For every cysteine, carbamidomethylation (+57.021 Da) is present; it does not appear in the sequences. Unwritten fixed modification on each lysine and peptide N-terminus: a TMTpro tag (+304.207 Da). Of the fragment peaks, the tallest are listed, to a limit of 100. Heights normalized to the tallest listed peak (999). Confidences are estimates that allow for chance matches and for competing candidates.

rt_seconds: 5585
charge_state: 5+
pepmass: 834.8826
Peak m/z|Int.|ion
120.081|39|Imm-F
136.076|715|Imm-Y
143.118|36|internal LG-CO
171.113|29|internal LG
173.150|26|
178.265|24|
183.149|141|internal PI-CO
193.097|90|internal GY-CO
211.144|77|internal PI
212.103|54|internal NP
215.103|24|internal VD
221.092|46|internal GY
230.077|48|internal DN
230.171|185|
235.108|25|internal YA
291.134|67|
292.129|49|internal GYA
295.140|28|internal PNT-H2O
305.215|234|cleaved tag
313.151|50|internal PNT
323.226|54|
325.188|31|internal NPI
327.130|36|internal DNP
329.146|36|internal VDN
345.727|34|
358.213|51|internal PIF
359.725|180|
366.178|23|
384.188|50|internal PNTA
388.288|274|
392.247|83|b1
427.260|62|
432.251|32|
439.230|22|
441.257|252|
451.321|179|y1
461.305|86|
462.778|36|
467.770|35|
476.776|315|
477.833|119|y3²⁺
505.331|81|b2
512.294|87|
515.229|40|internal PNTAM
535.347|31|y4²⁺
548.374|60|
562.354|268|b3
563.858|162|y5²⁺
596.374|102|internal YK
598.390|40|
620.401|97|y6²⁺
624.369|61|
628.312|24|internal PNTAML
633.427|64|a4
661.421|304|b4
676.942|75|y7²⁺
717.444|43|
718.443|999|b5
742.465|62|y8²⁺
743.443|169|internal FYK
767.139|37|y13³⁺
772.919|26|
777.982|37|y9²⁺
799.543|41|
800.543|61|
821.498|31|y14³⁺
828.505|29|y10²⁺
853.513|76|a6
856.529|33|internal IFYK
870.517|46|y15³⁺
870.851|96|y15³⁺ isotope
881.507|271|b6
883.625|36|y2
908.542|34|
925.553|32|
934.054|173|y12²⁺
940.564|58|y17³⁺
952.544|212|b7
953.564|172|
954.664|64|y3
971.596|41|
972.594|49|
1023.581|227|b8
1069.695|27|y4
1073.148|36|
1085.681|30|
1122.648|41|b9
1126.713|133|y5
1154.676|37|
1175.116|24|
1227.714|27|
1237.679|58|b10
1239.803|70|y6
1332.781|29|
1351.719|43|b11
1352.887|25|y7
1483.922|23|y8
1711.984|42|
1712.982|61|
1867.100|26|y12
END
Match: SLGVGYAAVDNPIFYKPNTAMLLGDAKK (secure)
Mods: only the fixed ones
Elemental formula: C167[13C]28H313N37[15N]8O51S
Error: +1.5 ppm
Matched intensity: 71%
Bond coverage: 25 of 27
Residues the ladder does not order: P12-I13, P17-N18

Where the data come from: organism=Mus musculus. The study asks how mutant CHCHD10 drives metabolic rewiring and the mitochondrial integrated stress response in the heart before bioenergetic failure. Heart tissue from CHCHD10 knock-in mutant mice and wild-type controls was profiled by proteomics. Heart tissue was minced, homogenized and lysed in 9 M urea, 50 mM Tris pH 8 with phosphatase and protease inhibitors. LC-MS/MS was run on an Orbitrap Fusion Lumos. Peptides were produced with trypsin as the protease. MS/MS on Orbitrap Fusion Lumos, fragmentation by HCD.